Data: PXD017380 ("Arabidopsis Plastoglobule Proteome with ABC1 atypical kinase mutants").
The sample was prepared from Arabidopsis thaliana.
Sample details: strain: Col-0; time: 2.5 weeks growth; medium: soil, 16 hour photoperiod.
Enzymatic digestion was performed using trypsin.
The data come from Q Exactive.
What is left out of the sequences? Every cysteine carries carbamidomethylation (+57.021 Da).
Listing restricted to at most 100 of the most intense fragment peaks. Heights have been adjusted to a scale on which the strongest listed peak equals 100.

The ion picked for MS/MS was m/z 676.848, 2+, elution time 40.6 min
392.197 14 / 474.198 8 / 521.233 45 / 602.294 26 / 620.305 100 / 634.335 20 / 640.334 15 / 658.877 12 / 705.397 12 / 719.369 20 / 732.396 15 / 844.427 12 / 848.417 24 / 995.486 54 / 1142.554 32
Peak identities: 620.305 y5, 995.486 y8, 1142.554 y9, 602.294 y5-H2O, 848.417 y7, 719.369 y6, 392.197 PFF internal, 474.198 PTGW(diox) internal
Putative IDs: {"LPFFEVPTGW(diox)K": 0.85}
Molecular formula: C67H93N13O17
Intensity explained: 68%
Backbone bonds with an ion: 5 of 10
Neutral mass: 1351.681 Da